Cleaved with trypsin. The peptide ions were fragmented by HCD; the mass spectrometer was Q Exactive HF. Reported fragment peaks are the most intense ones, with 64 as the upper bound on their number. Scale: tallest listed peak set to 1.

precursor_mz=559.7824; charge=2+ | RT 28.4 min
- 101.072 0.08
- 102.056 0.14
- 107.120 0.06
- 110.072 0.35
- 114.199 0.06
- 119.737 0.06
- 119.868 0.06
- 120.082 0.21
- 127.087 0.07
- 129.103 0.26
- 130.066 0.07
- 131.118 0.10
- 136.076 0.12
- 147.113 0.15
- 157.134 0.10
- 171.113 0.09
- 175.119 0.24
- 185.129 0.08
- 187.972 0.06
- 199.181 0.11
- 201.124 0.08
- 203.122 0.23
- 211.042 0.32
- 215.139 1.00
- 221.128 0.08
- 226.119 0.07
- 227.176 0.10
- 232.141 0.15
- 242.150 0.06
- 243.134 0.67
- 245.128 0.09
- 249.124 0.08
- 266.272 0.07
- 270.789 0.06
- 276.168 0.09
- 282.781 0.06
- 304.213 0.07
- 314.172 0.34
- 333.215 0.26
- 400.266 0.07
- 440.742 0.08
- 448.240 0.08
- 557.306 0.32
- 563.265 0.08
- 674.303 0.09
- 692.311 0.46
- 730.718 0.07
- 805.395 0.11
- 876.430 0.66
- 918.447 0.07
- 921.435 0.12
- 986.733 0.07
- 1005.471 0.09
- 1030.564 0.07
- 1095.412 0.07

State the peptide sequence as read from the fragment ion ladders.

With a charge of 2+, the precursor at m/z 559.7824 amounts to 1117.550 Da as a neutral molecule.

y series, C-terminal residue first, counted from water plus a proton (19.018):
y1 147.113: +128.095 = K
y3 333.215: +186.102 = maybe S + V; order not shown
y4 448.240: +115.025 = D
y5 563.265: +115.025 = D
y6 692.311: +129.046 = E
y7 805.395: +113.084 = L/I
y8 876.430: +71.035 = A
y9 1005.471: +129.041 = E
Final y -> MH+: 113.09 = L/I

The b series goes from the N-terminus, and its starting value is a proton (1.007):
b2 243.134: +242.127 = maybe E + L/I, or K + N; order not shown
b3 314.172: +71.038 = A

Partial sequence: LEALEDD(186.102 Da)K. Read L as L or I.

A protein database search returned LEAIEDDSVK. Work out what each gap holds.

186.102: SV, 186.100 by calculation
Its calculated mass is 1117.550 Da, and the precursor gives 1117.550.

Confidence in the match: very high
Interpreted peaks:
- 147.11: y1+ +K
- 333.22: y3+ +SV
- 448.24: y4+ +D
- 563.27: y5+ +D
- 692.31: y6+ +E
- 805.40: y7+ +I
- 876.43: y8+ +A
- 1005.47: y9+ +E
- 243.13: b2+ +LE
- 314.17: b3+ +A
- 129.10: y1-H2O+
- 674.30: y6-H2O+
- 215.14: a2+
- 157.13: int AI-CO
- 185.13: int AI
- 102.06: imm(E)